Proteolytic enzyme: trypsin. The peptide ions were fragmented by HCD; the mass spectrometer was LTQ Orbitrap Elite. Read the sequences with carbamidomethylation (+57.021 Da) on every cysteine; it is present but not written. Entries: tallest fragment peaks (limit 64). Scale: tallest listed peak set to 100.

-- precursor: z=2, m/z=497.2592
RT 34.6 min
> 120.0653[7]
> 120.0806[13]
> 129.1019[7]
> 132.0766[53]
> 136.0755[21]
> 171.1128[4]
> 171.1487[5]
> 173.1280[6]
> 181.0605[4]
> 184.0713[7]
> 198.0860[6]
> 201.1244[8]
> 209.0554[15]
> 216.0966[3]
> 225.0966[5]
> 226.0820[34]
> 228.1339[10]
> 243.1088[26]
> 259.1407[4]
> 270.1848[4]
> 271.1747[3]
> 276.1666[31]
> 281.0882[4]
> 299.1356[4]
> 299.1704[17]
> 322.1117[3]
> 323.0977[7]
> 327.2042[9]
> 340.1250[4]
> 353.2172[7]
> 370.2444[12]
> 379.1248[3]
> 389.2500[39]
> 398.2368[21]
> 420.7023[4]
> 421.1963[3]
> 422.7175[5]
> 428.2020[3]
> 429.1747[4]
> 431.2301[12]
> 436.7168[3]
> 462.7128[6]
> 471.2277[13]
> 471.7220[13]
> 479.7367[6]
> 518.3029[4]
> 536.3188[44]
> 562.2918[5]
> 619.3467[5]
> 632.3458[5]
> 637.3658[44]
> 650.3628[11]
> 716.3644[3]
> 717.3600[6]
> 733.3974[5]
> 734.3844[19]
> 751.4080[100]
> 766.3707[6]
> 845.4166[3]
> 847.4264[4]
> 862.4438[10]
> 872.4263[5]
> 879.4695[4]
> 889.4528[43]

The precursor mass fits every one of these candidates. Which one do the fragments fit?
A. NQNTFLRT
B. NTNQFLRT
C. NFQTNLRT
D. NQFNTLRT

Option A. For the b and y ions, the match counts are 8 for A, 6 for B, 4 for C and 6 for D.

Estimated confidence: almost certain
Fragment matches: 120.0653 = y1; 120.0806 = imm F; 198.0860 = int NT-H2O; 216.0966 = int NT; 225.0966 = b2-H2O; 226.0820 = b2-NH3; 243.1088 = b2; 259.1407 = y2-NH3; 276.1666 = y2; 340.1250 = b3-NH3; 389.2500 = y3; 431.2301 = y7-H2O^2; 518.3029 = y4-H2O; 536.3188 = y4; 637.3658 = y5; 733.3974 = y6-H2O; 734.3844 = y6-NH3; 751.4080 = y6; 862.4438 = y7-NH3; 879.4695 = y7